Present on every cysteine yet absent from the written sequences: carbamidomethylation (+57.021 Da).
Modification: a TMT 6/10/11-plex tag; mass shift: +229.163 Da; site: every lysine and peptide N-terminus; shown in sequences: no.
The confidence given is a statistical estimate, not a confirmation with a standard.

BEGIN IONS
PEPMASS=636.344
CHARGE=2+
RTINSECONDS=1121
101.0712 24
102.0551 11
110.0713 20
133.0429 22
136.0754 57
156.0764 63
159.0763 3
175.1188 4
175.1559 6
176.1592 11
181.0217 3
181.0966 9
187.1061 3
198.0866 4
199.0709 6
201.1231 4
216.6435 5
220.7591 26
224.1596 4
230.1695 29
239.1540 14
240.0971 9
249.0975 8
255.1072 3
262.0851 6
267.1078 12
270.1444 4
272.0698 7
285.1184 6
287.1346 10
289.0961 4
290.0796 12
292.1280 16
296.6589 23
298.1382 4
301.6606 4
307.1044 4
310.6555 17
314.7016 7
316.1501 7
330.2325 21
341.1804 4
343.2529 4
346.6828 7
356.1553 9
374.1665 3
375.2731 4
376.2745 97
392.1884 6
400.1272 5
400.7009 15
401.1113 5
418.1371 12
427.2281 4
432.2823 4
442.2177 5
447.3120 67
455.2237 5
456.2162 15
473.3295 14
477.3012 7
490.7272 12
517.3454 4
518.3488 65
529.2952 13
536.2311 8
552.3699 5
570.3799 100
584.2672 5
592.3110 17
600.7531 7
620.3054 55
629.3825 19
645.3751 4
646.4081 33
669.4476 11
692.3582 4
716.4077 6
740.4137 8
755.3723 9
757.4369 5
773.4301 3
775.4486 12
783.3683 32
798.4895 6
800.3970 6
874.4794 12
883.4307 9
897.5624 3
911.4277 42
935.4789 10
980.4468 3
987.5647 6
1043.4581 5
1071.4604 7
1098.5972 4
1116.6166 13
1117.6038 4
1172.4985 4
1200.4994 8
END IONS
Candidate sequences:
#1 ISQSAGTLEH - 0.85
Molecular formula: C51[13C]4H91N14[15N]O19; Theoretical neutral mass: 1270.6720 Da; Explained intensity: 16%; Bonds covered: 7 of 9; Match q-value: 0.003; Termini: one end was not made by the enzyme; Stretches of unproven order: S2-S4
Peak annotations:
m/z 156.0764: y1
m/z 285.1184: y2
m/z 343.2529: b1
m/z 645.3751: b4
m/z 716.4077: b5
m/z 773.4301: b6
m/z 874.4794: b7
m/z 987.5647: b8
m/z 267.1078: y2-H2O
m/z 456.2162: y9-H2O++
m/z 1098.5972: b9-H2O
m/z 101.0712: immonium Q
m/z 102.0551: immonium E
m/z 110.0713: immonium H
m/z 230.1695: intact tag

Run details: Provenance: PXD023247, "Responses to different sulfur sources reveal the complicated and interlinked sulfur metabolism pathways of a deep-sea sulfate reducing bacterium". Sample organism: Oceanidesulfovibrio marinus. Sample conditions: run type: fraction series; strain: CS1; material: cells. Proteins were proteolysed with trypsin. Setup: Q Exactive Plus, HCD.